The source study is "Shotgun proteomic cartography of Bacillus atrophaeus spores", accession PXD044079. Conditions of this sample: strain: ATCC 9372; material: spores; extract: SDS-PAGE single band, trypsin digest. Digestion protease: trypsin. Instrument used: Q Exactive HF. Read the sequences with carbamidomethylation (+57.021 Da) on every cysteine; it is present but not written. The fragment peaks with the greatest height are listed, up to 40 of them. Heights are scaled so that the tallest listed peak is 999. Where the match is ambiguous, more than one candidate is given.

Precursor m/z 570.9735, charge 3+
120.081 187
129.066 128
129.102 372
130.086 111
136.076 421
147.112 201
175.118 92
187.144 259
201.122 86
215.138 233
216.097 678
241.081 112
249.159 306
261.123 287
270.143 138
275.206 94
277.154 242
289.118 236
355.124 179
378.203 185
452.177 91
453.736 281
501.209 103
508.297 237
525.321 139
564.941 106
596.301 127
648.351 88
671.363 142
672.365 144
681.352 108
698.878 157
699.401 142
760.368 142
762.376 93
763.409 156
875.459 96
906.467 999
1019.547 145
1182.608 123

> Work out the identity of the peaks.
906.467 -> y7, 216.097 -> b2, 136.076 -> imm Y, 129.102 -> y1-H2O, 249.159 -> int LY-CO, 453.736 -> y7++, 187.144 -> int TL-CO, 277.154 -> int LY, 215.138 -> int TL, 147.112 -> y1, 378.203 -> int TLY, 698.878 -> y11++, 1019.547 -> y8, 1182.608 -> y9, 130.086 -> y1-NH3, 681.352 -> y5, 648.351 -> y10++, 201.122 -> int VT

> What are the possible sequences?
- TNVTLYIPQKQYDK - 0.99